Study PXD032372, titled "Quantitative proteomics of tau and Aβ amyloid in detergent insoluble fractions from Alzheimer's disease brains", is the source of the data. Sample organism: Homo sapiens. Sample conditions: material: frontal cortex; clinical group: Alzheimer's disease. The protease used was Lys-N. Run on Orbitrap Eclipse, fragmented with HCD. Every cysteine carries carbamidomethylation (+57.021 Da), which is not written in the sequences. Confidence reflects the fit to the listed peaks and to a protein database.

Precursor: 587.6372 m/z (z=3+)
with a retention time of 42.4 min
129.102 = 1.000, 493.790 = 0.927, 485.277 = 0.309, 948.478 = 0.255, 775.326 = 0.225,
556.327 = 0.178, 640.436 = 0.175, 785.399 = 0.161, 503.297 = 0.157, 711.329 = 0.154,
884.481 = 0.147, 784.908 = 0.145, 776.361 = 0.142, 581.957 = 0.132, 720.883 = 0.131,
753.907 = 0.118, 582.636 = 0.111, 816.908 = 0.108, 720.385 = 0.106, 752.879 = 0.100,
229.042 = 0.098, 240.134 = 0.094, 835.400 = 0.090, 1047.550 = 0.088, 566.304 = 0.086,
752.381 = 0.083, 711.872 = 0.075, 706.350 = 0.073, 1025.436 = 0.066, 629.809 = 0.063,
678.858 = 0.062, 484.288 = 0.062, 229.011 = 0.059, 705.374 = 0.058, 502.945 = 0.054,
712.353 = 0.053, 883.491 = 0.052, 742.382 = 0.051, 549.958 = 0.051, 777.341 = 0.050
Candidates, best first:
- KEM[Oxidation]GTPDVRIDTRLN, highly likely
Precursor error: +0.6 ppm | Matched intensity: 48% | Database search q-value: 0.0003 | Protein match: Large ribosomal subunit protein eL31 (RPL31, P62899) | Protein positions: 55-69 | Measured neutral mass: 1759.890 Da | Order not fixed by the main ion series: G4-D7, V8-D11, T12-N15
Peaks accounted for:
129.102 = 1.000 n/a, 493.790 = 0.927 y8++, 485.277 = 0.309 y4-H2O, 948.478 = 0.255 n/a, 775.326 = 0.225 b7,
556.327 = 0.178 n/a, 640.436 = 0.175 n/a, 785.399 = 0.161 n/a, 503.297 = 0.157 y4, 711.329 = 0.154 b7-CH4SO,
884.481 = 0.147 n/a, 784.908 = 0.145 y14-CH4SO++, 776.361 = 0.142 n/a, 581.957 = 0.132 precursor-NH3+++, 720.883 = 0.131 y13-CH4SO++ M+1,
753.907 = 0.118 n/a, 582.636 = 0.111 n/a, 816.908 = 0.108 y14++, 720.385 = 0.106 y13-CH4SO++, 752.879 = 0.100 y13++ M+1,
229.042 = 0.098 n/a, 240.134 = 0.094 b2-H2O, 835.400 = 0.090 n/a, 1047.550 = 0.088 n/a, 566.304 = 0.086 precursor-CH4SO+++,
752.381 = 0.083 y13++, 711.872 = 0.075 n/a, 706.350 = 0.073 n/a, 1025.436 = 0.066 n/a, 629.809 = 0.063 b11++,
678.858 = 0.062 y12++, 484.288 = 0.062 internal-DVRI, 229.011 = 0.059 n/a, 705.374 = 0.058 n/a, 502.945 = 0.054 n/a,
712.353 = 0.053 n/a, 883.491 = 0.052 n/a, 742.382 = 0.051 n/a, 549.958 = 0.051 n/a, 777.341 = 0.050 n/a